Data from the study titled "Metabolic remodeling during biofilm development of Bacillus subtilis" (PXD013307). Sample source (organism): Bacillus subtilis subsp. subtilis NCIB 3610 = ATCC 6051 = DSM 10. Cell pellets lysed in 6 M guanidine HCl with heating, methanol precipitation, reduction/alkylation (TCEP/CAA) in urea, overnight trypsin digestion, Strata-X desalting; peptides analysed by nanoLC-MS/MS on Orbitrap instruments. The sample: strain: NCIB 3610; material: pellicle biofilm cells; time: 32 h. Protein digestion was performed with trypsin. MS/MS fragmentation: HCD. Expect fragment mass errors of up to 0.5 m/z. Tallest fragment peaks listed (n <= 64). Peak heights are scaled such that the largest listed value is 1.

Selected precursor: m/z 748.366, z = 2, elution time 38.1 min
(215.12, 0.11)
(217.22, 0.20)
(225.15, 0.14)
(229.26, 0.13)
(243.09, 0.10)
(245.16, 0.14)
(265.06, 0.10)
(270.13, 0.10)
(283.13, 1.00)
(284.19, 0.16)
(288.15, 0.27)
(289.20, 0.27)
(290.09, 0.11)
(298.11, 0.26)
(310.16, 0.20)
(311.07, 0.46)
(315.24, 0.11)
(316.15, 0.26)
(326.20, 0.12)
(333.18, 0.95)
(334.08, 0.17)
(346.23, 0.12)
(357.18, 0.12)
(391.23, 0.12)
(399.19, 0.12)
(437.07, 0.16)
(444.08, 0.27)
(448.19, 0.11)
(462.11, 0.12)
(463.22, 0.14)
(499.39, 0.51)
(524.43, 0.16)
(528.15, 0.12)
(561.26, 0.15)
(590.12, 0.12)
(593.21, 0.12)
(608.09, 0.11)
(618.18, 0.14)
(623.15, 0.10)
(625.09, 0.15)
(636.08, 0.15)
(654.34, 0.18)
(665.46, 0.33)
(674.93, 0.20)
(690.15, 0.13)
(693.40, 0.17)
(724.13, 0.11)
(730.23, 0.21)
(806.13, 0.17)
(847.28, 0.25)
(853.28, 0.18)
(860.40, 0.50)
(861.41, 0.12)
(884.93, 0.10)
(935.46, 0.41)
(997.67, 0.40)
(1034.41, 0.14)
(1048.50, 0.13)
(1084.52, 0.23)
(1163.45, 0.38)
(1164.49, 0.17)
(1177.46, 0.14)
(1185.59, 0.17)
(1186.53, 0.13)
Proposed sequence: FYTSHGLEVEWK [confident]
Chemical formula: C71H98N16O20 | Calculated monoisotopic mass: 1494.7143 Da | Cleavages seen: 10 of 11 | Organism: Bacillus subtilis
Marked peaks:
283.13  a2
311.07  b2
315.24  y2-H2O
316.15  y2-NH3
333.18  y2
462.11  y3
499.39  b4 or y8²⁺
561.26  y4
618.18  b5-H2O
636.08  b5
674.93  y11²⁺
690.15  y5
693.40  b6
860.40  y7
861.41  y7 M+1
935.46  b8
997.67  y8
1034.41  b9
1084.52  y9
1163.45  b10
1164.49  b10 M+1
1185.59  y10
1186.53  y10 M+1